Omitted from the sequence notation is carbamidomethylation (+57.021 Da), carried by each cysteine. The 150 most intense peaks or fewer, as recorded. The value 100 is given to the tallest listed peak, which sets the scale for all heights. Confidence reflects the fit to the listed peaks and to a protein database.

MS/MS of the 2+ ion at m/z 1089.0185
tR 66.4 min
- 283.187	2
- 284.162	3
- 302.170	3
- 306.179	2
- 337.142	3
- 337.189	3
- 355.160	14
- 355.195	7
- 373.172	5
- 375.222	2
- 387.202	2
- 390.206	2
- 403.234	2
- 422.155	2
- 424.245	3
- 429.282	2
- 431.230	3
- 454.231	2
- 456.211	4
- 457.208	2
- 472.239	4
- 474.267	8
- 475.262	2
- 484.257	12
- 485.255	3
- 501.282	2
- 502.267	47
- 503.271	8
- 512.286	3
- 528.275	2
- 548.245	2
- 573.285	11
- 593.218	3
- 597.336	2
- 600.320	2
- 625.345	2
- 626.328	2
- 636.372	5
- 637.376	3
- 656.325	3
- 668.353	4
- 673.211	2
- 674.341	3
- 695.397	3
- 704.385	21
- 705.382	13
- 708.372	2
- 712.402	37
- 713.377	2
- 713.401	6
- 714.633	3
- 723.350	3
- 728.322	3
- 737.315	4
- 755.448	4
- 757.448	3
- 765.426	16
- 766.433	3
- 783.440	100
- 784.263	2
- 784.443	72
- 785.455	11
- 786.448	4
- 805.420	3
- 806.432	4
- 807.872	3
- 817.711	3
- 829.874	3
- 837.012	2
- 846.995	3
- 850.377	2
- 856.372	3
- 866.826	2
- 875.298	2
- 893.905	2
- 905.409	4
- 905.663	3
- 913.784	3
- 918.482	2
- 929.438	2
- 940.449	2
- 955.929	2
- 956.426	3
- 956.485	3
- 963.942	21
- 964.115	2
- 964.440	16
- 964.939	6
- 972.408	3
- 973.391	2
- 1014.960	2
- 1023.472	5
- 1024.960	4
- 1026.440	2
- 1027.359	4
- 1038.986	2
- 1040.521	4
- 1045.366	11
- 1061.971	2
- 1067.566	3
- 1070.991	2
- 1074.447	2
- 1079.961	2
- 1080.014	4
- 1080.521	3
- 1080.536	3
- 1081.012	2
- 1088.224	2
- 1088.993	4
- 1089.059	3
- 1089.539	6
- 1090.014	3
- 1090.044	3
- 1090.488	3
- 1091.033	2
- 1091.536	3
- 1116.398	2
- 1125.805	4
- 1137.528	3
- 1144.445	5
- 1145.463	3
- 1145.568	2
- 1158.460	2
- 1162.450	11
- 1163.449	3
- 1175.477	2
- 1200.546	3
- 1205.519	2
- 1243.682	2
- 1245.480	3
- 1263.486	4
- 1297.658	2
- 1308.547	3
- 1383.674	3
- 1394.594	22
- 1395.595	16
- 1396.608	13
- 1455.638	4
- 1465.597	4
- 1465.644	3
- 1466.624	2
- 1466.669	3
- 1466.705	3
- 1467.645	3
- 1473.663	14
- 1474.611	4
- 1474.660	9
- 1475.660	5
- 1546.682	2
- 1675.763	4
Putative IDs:
1) APSVFPLAPCCGDTPSSTVTL (confidence 90%)
Theoretical neutral mass: 2176.0180 Da
Precursor error: +2.0 ppm
Intensity explained: 56%
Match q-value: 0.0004
Observed mass: 2176.022 Da
Peptide ends: one end was not made by the enzyme
Matched peaks: 284.16 internal-PSV, 302.17 internal-TVT, 337.19 b4-H2O, 355.20 b4, 373.17 internal-TPSS, 431.23 internal-PSVF, 472.24 internal-PSSTV, 474.27 a5, 484.26 b5-H2O, 502.27 b5, 503.27 b5 isotope, 573.29 internal-PSSTVT, 704.39 y7, 705.38 y7 isotope, 712.40 b7, 713.40 b7 isotope, 755.45 a8, 765.43 b8-H2O, 766.43 b8-H2O isotope, 783.44 b8, 784.44 b8 isotope, 805.42 y8, 1040.52 b10, 1080.01 parent-H2O²⁺, 1080.52 parent-H2O²⁺ isotope, 1137.53 y11, 1200.55 b11, 1394.59 y13, 1395.60 y13 isotope, 1396.61 y13 2nd isotope, 1455.64 b14-H2O, 1465.64 y14, 1473.66 b14, 1474.66 b14 isotope, 1475.66 b14 2nd isotope, 1675.76 y16

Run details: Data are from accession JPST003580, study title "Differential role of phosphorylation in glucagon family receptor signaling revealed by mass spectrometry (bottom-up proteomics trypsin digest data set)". Taxon: Homo sapiens. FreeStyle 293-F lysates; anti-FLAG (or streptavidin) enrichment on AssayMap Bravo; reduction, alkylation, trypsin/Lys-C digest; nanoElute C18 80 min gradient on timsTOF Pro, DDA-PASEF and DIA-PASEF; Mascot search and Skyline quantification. Recorded for this sample: strain: FreeStyle 293-F; material: cells; treatment: glucagon (1-29); dose: 1 µM; time: 10 min. Peptides were generated by digestion with trypsin.